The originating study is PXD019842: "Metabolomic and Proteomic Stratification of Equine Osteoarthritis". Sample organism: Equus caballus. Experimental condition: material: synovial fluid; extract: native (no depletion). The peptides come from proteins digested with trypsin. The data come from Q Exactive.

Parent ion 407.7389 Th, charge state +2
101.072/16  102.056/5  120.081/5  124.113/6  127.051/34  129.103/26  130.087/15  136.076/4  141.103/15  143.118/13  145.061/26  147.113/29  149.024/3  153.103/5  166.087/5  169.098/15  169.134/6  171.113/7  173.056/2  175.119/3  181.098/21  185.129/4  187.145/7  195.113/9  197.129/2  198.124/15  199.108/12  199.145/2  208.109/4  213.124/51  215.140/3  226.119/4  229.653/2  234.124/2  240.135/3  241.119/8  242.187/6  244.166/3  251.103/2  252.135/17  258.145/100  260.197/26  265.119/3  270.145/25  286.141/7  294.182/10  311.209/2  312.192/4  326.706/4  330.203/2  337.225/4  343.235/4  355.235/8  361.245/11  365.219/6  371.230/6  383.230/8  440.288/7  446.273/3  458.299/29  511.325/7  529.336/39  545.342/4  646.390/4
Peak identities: [(147.113, "y(1)"), (260.197, "y(2)"), (361.245, "y(3)"), (458.299, "y(4)"), (229.653, "y(4)^2+"), (529.336, "y(5)"), (173.056, "b(1)"), (286.141, "b(2)"), (129.103, "y(1)-H2O"), (130.087, "y(1)-NH3"), (242.187, "y(2)-H2O"), (343.235, "y(3)-H2O"), (440.288, "y(4)-H2O"), (511.325, "y(5)-H2O"), (145.061, "a(1)"), (258.145, "a(2)"), (141.103, "int AP-CO"), (169.098, "int AP"), (171.113, "int PT-CO"), (181.098, "int PT-H2O"), (185.129, "int IA"), (187.145, "int TL-CO"), (197.129, "int TL-H2O"), (199.108, "int PT"), (215.140, "int TL"), (252.135, "int APT-H2O"), (270.145, "int APT"), (294.182, "int PTL-H2O"), (312.192, "int PTL"), (383.230, "int IAPT")]
Leading candidate: [+57.0215]-DIAPTLK - 0.85; D[+57.0215]IAPTLK - 0.05
Localization is not certain.
Modifications: carbamidomethylation on the N-terminus; Precursor mass error: +4.4 ppm; Explained intensity: 66%; Cleavages seen: 6 of 6; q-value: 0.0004; Taxon: Equus caballus; Measured neutral mass: 813.463 Da